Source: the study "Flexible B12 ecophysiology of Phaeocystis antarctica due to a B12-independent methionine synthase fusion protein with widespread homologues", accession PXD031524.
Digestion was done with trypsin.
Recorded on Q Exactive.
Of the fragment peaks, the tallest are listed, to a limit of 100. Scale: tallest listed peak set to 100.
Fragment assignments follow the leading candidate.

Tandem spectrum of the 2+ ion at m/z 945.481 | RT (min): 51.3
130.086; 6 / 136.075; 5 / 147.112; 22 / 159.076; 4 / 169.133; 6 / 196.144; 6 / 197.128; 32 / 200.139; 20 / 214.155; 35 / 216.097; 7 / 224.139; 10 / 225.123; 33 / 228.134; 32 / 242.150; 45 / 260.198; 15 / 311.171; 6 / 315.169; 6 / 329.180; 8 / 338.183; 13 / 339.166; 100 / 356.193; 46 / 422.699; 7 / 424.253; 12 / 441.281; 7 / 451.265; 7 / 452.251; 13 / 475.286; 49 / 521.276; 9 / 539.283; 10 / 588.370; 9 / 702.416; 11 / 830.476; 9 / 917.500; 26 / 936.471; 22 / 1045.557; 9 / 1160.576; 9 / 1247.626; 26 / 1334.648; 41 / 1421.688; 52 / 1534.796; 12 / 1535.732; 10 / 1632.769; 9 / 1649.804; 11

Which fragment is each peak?
147.112	y1
260.198	y2
475.286	y4
588.370	y5
702.416	y6
830.476	y7
917.500	y8
1045.557	y9
1160.576	y10
1247.626	y11
1334.648	y12
1421.688	y13
1534.796	y14
242.150	b2
356.193	b3
130.086	y1-NH3
224.139	b2-H2O
225.123	b2-NH3
338.183	b3-H2O
339.166	b3-NH3
451.265	b4-H2O
452.251	b4-NH3
539.283	b5-NH3
214.155	a2
936.471	p-H2O++
200.139	internal LN-CO
216.097	internal QS
228.134	internal LN
311.171	internal LSQ-H2O
329.180	internal LSQ

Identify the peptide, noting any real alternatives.
QLNLSSSDQSQNLSQLK
Confidence: 0.99
Alternative assignments: none

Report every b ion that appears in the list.
b2 and b3.

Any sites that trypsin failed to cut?
Missed sites: 0.